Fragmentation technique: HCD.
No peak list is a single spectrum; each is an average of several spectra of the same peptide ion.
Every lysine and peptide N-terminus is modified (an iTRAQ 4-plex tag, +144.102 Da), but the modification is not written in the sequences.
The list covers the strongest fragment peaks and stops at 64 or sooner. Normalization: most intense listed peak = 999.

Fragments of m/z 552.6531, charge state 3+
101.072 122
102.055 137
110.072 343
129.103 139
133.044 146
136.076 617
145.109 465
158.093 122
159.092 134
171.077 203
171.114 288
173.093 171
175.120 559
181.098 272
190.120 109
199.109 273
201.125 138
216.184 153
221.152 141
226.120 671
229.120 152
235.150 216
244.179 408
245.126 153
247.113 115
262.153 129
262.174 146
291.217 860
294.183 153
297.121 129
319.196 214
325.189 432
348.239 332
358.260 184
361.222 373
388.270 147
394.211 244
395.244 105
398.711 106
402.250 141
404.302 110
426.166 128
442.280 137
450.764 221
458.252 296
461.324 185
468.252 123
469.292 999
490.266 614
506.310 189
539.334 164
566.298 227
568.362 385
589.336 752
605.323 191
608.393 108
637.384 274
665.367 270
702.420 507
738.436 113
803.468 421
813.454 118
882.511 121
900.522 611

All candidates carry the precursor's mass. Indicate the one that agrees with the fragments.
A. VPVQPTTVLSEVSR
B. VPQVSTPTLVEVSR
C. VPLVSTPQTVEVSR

The answer is VPQVSTPTLVEVSR, option B. A count of matched b and y ions gives 6 for A, 12 for B and 7 for C.

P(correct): 99%
Matched peaks: y1 +R at 175.120 | y2 +S at 262.153 | y3 +V at 361.222 | y4 +E at 490.266 | y5 +V at 589.336 | y6 +L at 702.420 | y7 +T at 803.468 | y8 +P at 900.522 | y8^2 at 450.764 | b1 +V at 244.179 | b3 +PQ at 469.292 | b4 +V at 568.362 | y1-NH3 at 158.093 | y2-NH3 at 245.126 | y8-H2O at 882.511 | b5-H2O at 637.384 | b6-H2O at 738.436 | a1 at 216.184 | internal TP-CO at 171.114 | internal TP-H2O at 181.098 | internal TP at 199.109 | internal VE-CO at 201.125 | internal PQ at 226.120 | internal VE at 229.120 | internal PQV at 325.189 | imm Q at 101.072 | imm E at 102.055 | intact tag at 145.109